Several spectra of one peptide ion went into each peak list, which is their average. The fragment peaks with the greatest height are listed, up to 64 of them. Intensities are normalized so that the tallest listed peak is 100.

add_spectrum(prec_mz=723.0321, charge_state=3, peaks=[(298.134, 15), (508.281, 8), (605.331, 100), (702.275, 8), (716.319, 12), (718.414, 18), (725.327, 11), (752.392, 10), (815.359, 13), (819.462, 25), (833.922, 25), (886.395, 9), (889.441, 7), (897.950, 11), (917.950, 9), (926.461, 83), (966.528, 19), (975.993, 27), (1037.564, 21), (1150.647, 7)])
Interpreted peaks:
y4	508.28
y5	605.33
y6	718.41
y7	819.46
y8	966.53
y9	1037.56
y10	1150.65
y13(2+)	752.39
y14(2+)	833.92
y15(2+)	897.95
y16(2+)	926.46
y17(2+)	975.99
b13(2+)	725.33
y15-NH3(2+)	889.44
y16-NH3(2+)	917.95
b3-H2O	298.13
b13-H2O(2+)	716.32
Possible identities: {"DTVGQYESHIAFTLPGLYR": "firm, 99%"}
Molecular formula: C99H147N25O30
Theoretical neutral mass: 2166.0746 Da
Cleavages seen: 12 of 18
Source protein: Sucrose synthase 1 (SH-1, P04712)
Residues: 486-504
Order not shown by the fragments: D1-T2, E7-H9, G16-R19

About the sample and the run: The analysed material came from Zea mays. How were the ions fragmented? By CID.